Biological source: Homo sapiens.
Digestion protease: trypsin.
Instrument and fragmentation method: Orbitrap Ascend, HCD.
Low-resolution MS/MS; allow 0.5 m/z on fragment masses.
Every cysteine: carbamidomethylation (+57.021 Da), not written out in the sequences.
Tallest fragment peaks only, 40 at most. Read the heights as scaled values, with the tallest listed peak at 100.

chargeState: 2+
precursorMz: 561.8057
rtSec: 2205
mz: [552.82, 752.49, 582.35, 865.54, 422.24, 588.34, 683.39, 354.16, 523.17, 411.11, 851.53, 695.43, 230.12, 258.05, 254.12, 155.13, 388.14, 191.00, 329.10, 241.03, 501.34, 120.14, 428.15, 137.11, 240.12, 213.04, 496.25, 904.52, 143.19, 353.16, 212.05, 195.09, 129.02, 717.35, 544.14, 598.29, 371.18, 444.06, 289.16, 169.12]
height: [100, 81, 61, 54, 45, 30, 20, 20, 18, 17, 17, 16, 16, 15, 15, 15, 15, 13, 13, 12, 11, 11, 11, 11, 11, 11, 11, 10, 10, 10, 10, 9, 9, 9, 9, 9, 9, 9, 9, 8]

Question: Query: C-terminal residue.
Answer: Lysine [K].

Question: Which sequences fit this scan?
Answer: QELGICPAVK[Label:13C(6)15N(2)] (near certain, 99%)

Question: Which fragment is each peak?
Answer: 137.11 (y1-H2O) | 155.13 (y1) | 230.12 (a2) | 240.12 (b2-H2O) | 241.03 (b2-NH3) | 254.12 (y2) | 258.05 (b2) | 353.16 (b3-H2O) | 354.16 (b3-NH3) | 371.18 (b3) | 411.11 (b4-NH3) | 422.24 (y4) | 428.15 (b4) | 552.82 (precursor-H2O^2) | 582.35 (y5) | 683.39 (b6-H2O) | 695.43 (y6) | 752.49 (y7) | 865.54 (y8)

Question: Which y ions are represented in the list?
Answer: y1, y2, y4, y5, y6, y7 and y8.

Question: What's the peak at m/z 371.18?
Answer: m/z 371.18 is assigned as b3, that is, the first 3 residues (QEL), charge 1+.

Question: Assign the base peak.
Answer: Peak at m/z 552.82, assigned precursor-H2O^2: the whole peptide after loss of water.